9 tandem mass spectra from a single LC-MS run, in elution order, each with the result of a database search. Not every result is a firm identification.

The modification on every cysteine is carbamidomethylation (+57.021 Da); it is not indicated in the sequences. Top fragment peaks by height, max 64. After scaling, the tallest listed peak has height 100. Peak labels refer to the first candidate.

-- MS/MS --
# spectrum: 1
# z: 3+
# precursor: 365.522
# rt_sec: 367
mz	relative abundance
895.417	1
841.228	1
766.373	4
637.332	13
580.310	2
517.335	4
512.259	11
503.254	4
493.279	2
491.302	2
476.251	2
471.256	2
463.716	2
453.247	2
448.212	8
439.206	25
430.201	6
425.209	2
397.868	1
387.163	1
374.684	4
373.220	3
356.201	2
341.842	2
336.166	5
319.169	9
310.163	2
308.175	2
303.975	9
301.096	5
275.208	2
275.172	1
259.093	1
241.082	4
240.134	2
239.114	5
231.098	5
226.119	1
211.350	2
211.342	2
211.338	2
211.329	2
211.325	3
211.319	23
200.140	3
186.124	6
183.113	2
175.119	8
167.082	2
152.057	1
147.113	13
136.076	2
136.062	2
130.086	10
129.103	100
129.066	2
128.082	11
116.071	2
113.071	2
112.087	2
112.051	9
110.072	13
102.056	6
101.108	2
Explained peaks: y(1) +K = 147.113, y(2) +K = 275.208, y(3) +W(diox) = 493.279, y(4) +S = 580.310, y(5) +G = 637.332, y(5)²⁺ = 319.169, y(6) +E = 766.373, y(7) +E = 895.417, y(7)²⁺ = 448.212, y(8)²⁺ +K = 512.259, y(8)³⁺ = 341.842, b(2) +AK = 200.140, y(1)-H2O = 129.103, y(1)-NH3 = 130.086, y(3)-NH3 = 476.251, y(5)-H2O²⁺ = 310.163, y(6)-H2O²⁺ = 374.684, y(7)-H2O²⁺ = 439.206, y(8)-H2O²⁺ = 503.254, b(2)-NH3 = 183.113, Imm-K = 101.108, Imm-E = 102.056
Peptide: AKEEGSW(diox)KK, probability 0.90
Calculated monoisotopic mass: 1093.5404 Da
Share of listed intensity explained: 58%

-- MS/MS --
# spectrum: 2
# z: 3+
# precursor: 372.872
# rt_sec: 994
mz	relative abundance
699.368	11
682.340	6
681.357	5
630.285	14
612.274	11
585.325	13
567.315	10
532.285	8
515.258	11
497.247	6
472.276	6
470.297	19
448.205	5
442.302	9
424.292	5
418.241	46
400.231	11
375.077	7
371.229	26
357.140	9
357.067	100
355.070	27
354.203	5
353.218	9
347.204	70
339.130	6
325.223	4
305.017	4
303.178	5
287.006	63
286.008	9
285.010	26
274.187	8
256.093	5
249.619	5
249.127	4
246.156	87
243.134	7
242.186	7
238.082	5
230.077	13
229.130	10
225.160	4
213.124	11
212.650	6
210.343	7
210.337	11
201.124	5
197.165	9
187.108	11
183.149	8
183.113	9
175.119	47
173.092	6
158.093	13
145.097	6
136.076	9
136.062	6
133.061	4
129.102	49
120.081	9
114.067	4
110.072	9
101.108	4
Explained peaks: y(1) +R = 175.119, y(2) +A = 246.156, y(3) +T = 347.204, y(4) +A = 418.241, y(5) +N = 532.285, b(2) +KI = 242.186, b(3) +E = 371.229, b(4) +V = 470.297, b(5) +N(deam) = 585.325, b(6) +N = 699.368, y(1)-NH3 = 158.093, y(2)-NH3 = 229.130, y(4)-H2O = 400.231, y(5)-NH3 = 515.258, y(6)-NH3 = 630.285, b(2)-NH3 = 225.160, b(3)-H2O = 353.218, b(3)-NH3 = 354.203, b(5)-H2O = 567.315, b(6)-H2O = 681.357, b(6)-NH3 = 682.340, a(1) = 101.108, a(4) = 442.302, internal AT-CO = 145.097, internal AT = 173.092, internal N(deam)N = 230.077, internal IE = 243.134
Peptide: KIEVN(deam)NATAR, probability 0.98
Calculated monoisotopic mass: 1115.5935 Da
Share of listed intensity explained: 49%

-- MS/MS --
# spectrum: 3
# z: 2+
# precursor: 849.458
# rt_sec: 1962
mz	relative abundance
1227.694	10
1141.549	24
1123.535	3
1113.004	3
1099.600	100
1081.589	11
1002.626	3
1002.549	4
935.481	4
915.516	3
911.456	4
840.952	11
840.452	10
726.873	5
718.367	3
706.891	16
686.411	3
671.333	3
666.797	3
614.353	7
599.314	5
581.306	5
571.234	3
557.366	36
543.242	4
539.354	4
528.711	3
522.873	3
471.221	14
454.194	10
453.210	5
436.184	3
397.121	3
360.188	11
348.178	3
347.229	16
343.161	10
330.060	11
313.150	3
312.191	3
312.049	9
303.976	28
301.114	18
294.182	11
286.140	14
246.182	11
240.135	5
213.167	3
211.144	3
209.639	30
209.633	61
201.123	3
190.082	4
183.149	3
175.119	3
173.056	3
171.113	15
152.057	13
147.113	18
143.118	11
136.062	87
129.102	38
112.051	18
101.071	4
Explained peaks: y(1) +K = 147.113, y(2) +V = 246.182, y(3) +T = 347.229, y(5) +PI = 557.366, y(6) +E = 686.411, y(9) +GAT = 915.516, y(10) +S = 1002.549, y(11) +P = 1099.600, y(12) +K = 1227.694, y(12)²⁺ = 614.353, y(14)²⁺ +GQ = 706.891, b(2) +GL = 171.113, b(3) +N(deam) = 286.140, b(4) +G = 343.161, b(5) +Q = 471.221, b(6) +K = 599.314, b(10) = 911.456, b(12) +TE = 1141.549, b(15)²⁺ +PIT = 726.873, y(1)-H2O = 129.102, y(5)-H2O = 539.354, y(11)-H2O = 1081.589, b(5)-H2O = 453.210, b(5)-NH3 = 454.194, b(6)-H2O = 581.306, b(12)-H2O = 1123.535, a(2) = 143.118, prec-H2O²⁺ = 840.452, prec-NH3²⁺ = 840.952, internal N(deam)G = 173.056, internal PI-CO = 183.149, internal TV = 201.123, internal PI = 211.144, internal PIT-H2O = 294.182, internal N(deam)GQ = 301.114, internal PIT = 312.191, internal PSGA = 313.150, internal PSGATE = 543.242, Imm-Q = 101.071
Peptide: GLN(deam)GQKPSGATEPITVK, probability 0.99
Calculated monoisotopic mass: 1696.8996 Da
Share of listed intensity explained: 60%

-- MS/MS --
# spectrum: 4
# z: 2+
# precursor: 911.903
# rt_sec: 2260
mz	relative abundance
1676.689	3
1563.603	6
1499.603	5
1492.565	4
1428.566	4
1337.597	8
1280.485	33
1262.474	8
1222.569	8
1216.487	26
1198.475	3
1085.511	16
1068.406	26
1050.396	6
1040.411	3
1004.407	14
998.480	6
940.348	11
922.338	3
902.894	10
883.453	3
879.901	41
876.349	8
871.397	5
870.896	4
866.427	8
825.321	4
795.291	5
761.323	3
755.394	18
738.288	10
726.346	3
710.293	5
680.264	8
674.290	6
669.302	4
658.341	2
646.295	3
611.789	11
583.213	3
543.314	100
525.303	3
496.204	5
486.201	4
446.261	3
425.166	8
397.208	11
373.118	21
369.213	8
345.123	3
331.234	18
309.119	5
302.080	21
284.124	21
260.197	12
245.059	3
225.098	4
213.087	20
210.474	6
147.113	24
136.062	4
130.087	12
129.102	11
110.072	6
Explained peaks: y(1) +K = 147.113, y(2) +I = 260.197, y(3) +A = 331.234, y(4) +D = 446.261, y(5) +P = 543.314, y(6) +D = 658.341, y(7) +P = 755.394, y(8) +Q = 883.453, y(9) +D = 998.480, y(10) +S = 1085.511, y(11) +H = 1222.569, y(11)²⁺ = 611.789, y(12) +D = 1337.597, y(12)²⁺ = 669.302, b(2) +M(ox)N(-nh3) = 245.059, b(3) +G = 302.080, b(4) +A = 373.118, b(5) +L = 486.201, b(7) +DH = 738.288, b(8) +S = 825.321, b(9) +D = 940.348, b(10) +Q = 1068.406, b(12) +PD = 1280.485, b(14) +PD = 1492.565, b(15) +A = 1563.603, b(16) +I = 1676.689, y(1)-H2O = 129.102, y(1)-NH3 = 130.087, y(5)-H2O = 525.303, y(8)-NH3 = 866.427, b(4)-CH4SO = 309.119, b(6)-H2O = 583.213, b(7)-CH4SO = 674.290, b(8)-CH4SO = 761.323, b(9)-CH4SO = 876.349, b(9)-H2O = 922.338, b(10)-CH4SO = 1004.407, b(10)-H2O = 1050.396, b(12)-CH4SO = 1216.487, b(12)-H2O = 1262.474, b(13)-H2O²⁺ = 680.264, b(14)-CH4SO = 1428.566, b(15)-CH4SO = 1499.603, a(4) = 345.123, a(7) = 710.293, a(10) = 1040.411, prec-CH4SO²⁺ = 879.901, prec-H2O²⁺ = 902.894, internal PD = 213.087, internal HS = 225.098, internal PDA = 284.124, internal PDAI = 397.208, internal PDPD = 425.166, internal PDPDA = 496.204, Imm-H = 110.072
Peptide: M(ox)N(-nh3)GALDHSDQPDPDAIK, probability 0.75

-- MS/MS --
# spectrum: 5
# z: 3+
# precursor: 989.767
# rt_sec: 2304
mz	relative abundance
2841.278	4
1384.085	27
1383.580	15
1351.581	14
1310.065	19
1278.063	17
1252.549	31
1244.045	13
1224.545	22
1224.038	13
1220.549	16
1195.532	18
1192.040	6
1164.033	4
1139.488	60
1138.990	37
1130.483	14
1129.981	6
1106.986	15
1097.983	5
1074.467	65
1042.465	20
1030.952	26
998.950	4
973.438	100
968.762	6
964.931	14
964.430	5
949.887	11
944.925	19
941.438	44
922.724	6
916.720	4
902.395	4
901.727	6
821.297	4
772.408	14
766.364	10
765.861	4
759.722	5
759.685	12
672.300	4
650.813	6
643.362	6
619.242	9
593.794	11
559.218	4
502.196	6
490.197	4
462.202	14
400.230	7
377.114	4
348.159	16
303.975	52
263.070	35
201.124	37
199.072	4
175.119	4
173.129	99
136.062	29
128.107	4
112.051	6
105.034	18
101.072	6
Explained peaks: y(1) +R = 175.119, y(3) +PQ = 400.230, y(5) +SR = 643.362, y(6) +E = 772.408, y(10)²⁺ = 593.794, y(11)²⁺ +N = 650.813, y(13)²⁺ +TE = 765.861, y(16)²⁺ +PNM(ox) = 944.925, y(17)²⁺ +G = 973.438, y(18)²⁺ +D = 1030.952, y(19)²⁺ +S = 1074.467, y(20)²⁺ +E = 1138.990, y(21)²⁺ +L = 1195.532, b(2) +TV = 201.124, y(17)-CH4SO²⁺ = 941.438, y(17)-H2O²⁺ = 964.430, y(17)-NH3²⁺ = 964.931, y(18)-CH4SO²⁺ = 998.950, y(19)-CH4SO²⁺ = 1042.465, y(20)-CH4SO²⁺ = 1106.986, y(20)-H2O²⁺ = 1129.981, y(20)-NH3²⁺ = 1130.483, a(2) = 173.129, Imm-Q = 101.072, y(13)²⁺+i = 766.364, y(20)²⁺+i = 1139.488
Peptide: TVMDGALESDGPNM(ox)TENGLEDESRPQR with an M+3 precursor, probability 0.80 / TVMDGALESDGP(ox)NMTENGLEDESRPQR with an M+3 precursor, probability 0.05

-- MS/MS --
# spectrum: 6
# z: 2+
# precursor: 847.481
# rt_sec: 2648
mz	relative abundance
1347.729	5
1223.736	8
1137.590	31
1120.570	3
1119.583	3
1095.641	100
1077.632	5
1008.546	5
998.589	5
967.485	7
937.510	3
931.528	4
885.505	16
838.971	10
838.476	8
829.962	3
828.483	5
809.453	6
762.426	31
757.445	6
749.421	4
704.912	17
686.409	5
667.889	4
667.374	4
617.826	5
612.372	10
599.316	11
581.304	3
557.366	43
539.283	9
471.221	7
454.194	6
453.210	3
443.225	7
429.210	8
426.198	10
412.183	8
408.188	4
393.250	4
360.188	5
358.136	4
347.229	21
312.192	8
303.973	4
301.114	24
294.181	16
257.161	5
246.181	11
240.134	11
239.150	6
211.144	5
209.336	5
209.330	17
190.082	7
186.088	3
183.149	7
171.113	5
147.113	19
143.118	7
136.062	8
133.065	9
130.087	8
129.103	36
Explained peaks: y(1) +K = 147.113, y(2) +V = 246.181, y(3) +T = 347.229, y(5) +PI = 557.366, y(6) +E = 686.409, y(7) +A = 757.445, y(8) +A = 828.483, y(9) +G = 885.505, y(10) +L = 998.589, y(11) +P = 1095.641, y(12) +K = 1223.736, y(12)²⁺ = 612.372, y(14)²⁺ +GQ = 704.912, y(15)²⁺ +N(deam) = 762.426, b(2) +GL = 171.113, b(5) +N(deam)GQ = 471.221, b(6) +K = 599.316, b(8) +PL = 809.453, b(10) +GA = 937.510, b(11) +A = 1008.546, b(12) +E = 1137.590, b(13)²⁺ +P = 617.826, b(14) +I = 1347.729, y(1)-H2O = 129.103, y(1)-NH3 = 130.087, y(11)-H2O = 1077.632, y(13)-NH3²⁺ = 667.889, b(5)-H2O = 453.210, b(5)-NH3 = 454.194, b(6)-H2O = 581.304, b(12)-H2O = 1119.583, b(12)-NH3 = 1120.570, a(2) = 143.118, a(5) = 443.225, prec-H2O²⁺ = 838.476, prec-NH3²⁺ = 838.971, internal PL-CO = 183.149, internal GQ = 186.088, internal PL = 211.144, internal QK = 257.161, internal PIT-H2O = 294.181, internal N(deam)GQ = 301.114, internal PIT = 312.192, internal N(deam)GQK = 429.210, internal PLGAAE = 539.283
Peptide: GLN(deam)GQKPLGAAEPITVK, probability 0.99
Calculated monoisotopic mass: 1692.9410 Da
Share of listed intensity explained: 82%

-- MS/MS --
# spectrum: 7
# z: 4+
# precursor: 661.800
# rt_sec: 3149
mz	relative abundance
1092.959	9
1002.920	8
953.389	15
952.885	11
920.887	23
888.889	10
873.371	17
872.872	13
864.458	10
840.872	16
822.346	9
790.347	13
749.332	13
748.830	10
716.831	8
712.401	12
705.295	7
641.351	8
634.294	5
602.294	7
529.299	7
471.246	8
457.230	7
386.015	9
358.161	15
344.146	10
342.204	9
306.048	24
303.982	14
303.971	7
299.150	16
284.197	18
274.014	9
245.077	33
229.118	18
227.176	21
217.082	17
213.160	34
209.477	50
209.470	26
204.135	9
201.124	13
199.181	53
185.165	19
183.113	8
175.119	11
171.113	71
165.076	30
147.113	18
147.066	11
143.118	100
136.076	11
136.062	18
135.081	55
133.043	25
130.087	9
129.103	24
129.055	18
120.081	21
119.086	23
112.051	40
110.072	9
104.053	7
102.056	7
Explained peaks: y(1) +K = 147.113, y(5) = 705.295, y(11)²⁺ = 634.294, y(13)²⁺ +ND = 748.830, y(14)²⁺ +M(ox) = 822.346, y(15)²⁺ +T = 872.872, y(16)²⁺ +C = 952.885, b(2) +AV = 171.113, b(3) +L = 284.197, b(6) +IDE = 641.351, y(1)-H2O = 129.103, y(1)-NH3 = 130.087, y(5)-H2O²⁺ = 344.146, y(14)-CH4SO²⁺ = 790.347, y(15)-CH4SO²⁺ = 840.872, y(16)-CH4SO²⁺ = 920.887, a(2) = 143.118, internal LID = 342.204, internal IDE = 358.161, internal IDEV = 457.230, internal LIDE = 471.246, Imm-E = 102.056, Imm-M = 104.053, Imm-H = 110.072, Imm-C(cam) = 133.043, Imm-Y = 136.076, y(13)²⁺+i = 749.332, y(15)²⁺+i = 873.371, y(16)²⁺+i = 953.389
Peptide: AVLIDEVCTM(ox)NDGPHSALYTM(diox)MK, probability 0.20 / AVLIDEVCTM(ox)NDGPHSALYTMM(diox)K, probability 0.15

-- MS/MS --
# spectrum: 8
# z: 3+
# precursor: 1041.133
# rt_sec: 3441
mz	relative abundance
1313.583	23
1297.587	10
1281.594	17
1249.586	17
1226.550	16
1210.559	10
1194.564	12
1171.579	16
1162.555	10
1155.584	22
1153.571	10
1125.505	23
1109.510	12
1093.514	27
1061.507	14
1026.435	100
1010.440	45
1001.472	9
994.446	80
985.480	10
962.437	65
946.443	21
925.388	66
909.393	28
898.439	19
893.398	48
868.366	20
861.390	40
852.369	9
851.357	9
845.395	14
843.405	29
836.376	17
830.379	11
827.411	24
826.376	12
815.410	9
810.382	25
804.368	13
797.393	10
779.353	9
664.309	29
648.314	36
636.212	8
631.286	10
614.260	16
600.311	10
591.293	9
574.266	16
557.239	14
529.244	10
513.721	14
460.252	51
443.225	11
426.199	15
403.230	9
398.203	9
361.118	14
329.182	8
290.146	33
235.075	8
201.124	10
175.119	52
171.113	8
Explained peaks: none
Peptide: unidentified

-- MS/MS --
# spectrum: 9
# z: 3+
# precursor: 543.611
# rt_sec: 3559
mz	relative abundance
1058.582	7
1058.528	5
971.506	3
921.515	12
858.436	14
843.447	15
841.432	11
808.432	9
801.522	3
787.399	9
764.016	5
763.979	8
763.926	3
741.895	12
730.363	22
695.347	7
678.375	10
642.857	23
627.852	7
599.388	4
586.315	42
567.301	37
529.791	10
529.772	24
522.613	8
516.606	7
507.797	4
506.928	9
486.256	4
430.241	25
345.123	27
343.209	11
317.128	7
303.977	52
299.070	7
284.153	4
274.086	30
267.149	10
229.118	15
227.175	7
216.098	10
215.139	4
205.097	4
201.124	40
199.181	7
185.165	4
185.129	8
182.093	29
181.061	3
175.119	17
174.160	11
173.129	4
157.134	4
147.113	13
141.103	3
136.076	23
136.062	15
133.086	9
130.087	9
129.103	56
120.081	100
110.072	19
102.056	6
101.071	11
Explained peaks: y(1) +R = 175.119, y(3) +PA = 343.209, y(4) +S = 430.241, y(5) +H = 567.301, y(5)²⁺ = 284.153, y(6) +Y = 730.363, y(7) +L = 843.447, y(8) +Q = 971.506, y(8)²⁺ = 486.256, y(9) +S = 1058.528, y(9)²⁺ = 529.772, y(10)²⁺ +L = 586.315, y(11)²⁺ +L = 642.857, y(12)²⁺ +A = 678.375, b(2) +(fo)-NM = 274.086, b(3) +A = 345.123, a(3) = 317.128, Imm-Q = 101.071, Imm-H = 110.072, Imm-Y = 136.076
Peptide: (fo)-NMALLSQLYHSPAR, probability 0.85
Calculated monoisotopic mass: 1627.8141 Da
Share of listed intensity explained: 38%

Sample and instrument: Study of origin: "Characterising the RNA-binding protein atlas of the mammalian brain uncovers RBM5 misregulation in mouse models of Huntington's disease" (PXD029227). The sample analysed here came from Mus musculus. Recorded for this sample: material: brain hemisphere dissociated cells; genotype: wild type (R6/2 littermate); treatment: UV cross-linked (254 nm); extract: oligo(dT) pull-down of RNA-bound peptides; method: Q Exactive HF, C18 nanoLC, DDA. Cleavage enzyme: trypsin. The spectra were recorded with HCD fragmentation.